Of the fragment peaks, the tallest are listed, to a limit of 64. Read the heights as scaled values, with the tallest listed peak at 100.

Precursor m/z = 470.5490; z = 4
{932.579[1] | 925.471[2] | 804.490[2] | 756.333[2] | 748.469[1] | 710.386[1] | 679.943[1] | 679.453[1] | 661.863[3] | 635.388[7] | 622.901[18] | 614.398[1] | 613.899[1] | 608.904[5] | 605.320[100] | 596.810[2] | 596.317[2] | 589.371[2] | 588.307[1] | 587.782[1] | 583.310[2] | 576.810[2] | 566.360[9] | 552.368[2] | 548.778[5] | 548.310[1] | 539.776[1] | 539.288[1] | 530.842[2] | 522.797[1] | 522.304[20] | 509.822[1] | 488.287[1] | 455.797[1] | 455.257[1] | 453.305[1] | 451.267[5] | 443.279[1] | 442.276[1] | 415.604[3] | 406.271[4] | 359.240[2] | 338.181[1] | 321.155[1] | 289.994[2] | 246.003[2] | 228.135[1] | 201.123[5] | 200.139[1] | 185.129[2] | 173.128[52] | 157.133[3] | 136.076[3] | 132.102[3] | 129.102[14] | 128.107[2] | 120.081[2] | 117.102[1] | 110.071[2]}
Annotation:
338.181  y2 +RY
451.267  y3 +L
522.304  y4 +A
635.388  y5 +I
748.469  y6 +L
589.371  y15³⁺
442.276  y15⁴⁺
185.129  b2 +LA
530.842  b9²⁺
566.360  b10²⁺ +A
622.901  b11²⁺ +L
415.604  b11³⁺
321.155  y2-NH3
613.899  b11-H2O²⁺
157.133  a2
110.071  imm. H
136.076  imm. Y
614.398  b11-H2O²⁺ isotope
Candidates:
#1 LAKKHKRTPALIALRY: confident
Intensity explained: 26%; Bond coverage: 8 of 15; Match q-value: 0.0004; Precursor neutral mass: 1878.167 Da; Order taken from the database: K3-P9, R15-Y16

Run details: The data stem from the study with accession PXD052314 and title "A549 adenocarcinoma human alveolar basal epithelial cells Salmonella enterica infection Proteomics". The study covers Escherichia coli and Homo sapiens. Protease: none. The mass spectrometer used was Orbitrap Exploris 480, with HCD as the fragmentation method.